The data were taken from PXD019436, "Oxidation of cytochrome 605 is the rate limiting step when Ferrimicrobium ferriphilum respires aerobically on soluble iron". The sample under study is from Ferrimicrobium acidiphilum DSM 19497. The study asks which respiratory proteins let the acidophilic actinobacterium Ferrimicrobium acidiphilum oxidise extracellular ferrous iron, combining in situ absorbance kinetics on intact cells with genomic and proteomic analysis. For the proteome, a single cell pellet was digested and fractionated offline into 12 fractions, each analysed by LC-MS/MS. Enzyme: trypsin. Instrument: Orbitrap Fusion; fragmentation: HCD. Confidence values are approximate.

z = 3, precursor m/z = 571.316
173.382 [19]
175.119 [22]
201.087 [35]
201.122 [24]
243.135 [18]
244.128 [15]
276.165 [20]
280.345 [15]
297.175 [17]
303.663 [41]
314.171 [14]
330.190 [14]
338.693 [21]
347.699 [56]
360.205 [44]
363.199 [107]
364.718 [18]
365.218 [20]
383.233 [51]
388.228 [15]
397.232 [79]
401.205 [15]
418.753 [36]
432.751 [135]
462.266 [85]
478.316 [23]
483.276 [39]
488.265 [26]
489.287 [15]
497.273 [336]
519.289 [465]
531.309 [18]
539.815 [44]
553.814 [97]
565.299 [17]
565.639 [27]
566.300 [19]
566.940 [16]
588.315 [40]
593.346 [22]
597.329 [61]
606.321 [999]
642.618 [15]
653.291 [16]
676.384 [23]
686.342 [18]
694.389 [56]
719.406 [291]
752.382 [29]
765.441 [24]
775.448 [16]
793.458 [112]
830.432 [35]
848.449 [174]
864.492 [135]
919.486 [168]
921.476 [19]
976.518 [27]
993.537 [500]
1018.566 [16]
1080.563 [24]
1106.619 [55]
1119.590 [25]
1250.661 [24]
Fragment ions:
175.119  y1
276.165  y2
363.199  y3
462.266  y4
519.289  y5
606.321  y6
303.663  y6²⁺
719.406  y7
360.205  y7²⁺
848.449  y8
919.486  y9
1018.566  y10
1119.590  y11
686.342  y13²⁺
478.316  b4
593.346  b5
297.175  b5²⁺
694.389  b6
347.699  b6²⁺
793.458  b7
397.232  b7²⁺
864.492  b8
432.751  b8²⁺
993.537  b9
497.273  b9²⁺
1106.619  b10
553.814  b10²⁺
597.329  b11²⁺
1250.661  b12
588.315  y6-H2O
830.432  y8-H2O
676.384  b6-H2O
338.693  b6-H2O²⁺
775.448  b7-H2O
388.228  b7-H2O²⁺
976.518  b9-NH3
488.265  b9-H2O²⁺
565.639  precursor-NH3³⁺
201.087  internal AE
201.122  internal TV
243.135  internal EI
244.128  internal SGV
314.171  internal AEI
401.205  internal TVAE
Leading candidate: KVIHDTVAEISGVSTR
Confidence: 99%
Modified residues: none; Molecular formula: C73H126N22O25; Monoisotopic mass: 1710.9264 Da; Share of listed intensity explained: 91%; Cleavages seen: 13 of 15; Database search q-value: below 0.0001; From protein: RNA-binding protein KhpB (khpB, A0A0D8FT43); Protein positions: 247-262